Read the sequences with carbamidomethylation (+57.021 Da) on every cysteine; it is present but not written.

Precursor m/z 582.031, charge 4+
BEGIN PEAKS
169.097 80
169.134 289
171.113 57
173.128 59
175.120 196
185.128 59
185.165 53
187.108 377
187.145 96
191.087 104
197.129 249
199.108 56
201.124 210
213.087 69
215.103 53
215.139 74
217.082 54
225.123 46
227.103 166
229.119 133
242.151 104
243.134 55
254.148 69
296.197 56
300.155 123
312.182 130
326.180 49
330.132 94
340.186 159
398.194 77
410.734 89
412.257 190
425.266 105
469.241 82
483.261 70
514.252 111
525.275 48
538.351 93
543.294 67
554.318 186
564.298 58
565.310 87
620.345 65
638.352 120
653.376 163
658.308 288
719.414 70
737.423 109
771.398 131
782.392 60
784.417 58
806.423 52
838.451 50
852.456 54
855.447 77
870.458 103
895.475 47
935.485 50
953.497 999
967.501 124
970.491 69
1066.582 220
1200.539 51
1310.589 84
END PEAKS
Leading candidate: DVDLALQLEQDDDAMDLLHR
Conf.: confident
Next best: none in contention
Modified residues: none | Formula: C97H157N27O37S | Explained intensity: 23% | Cleavages seen: 12 of 19 | Protein: Phosphate-specific transport system accessory protein PhoU (SRIMR7_16395, A0ABY3Z0C0) | Taxon: Streptomyces rimosus | Measured neutral mass: 2324.095 Da | Order not shown by the fragments: D1-V2, L4-A5, L6-Q10
Ions assigned: [(175.120, "y1"), (312.182, "y2"), (425.266, "y3"), (538.351, "y4"), (653.376, "y5"), (784.417, "y6"), (855.447, "y7"), (970.491, "y8"), (1200.539, "y10"), (215.103, "b2"), (330.132, "b3"), (514.252, "b5"), (1310.589, "y11-H2O"), (187.108, "a2"), (300.155, "internal DLA")]

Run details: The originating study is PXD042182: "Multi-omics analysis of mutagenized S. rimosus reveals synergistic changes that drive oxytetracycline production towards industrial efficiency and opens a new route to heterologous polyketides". organism=Streptomyces rimosus subsp. rimosus. Experimental condition: material: cells. Cleavage enzyme: trypsin. Note that the instrument was Q Exactive HF. The software merged each recognised isotope cluster into one peak at charge 1.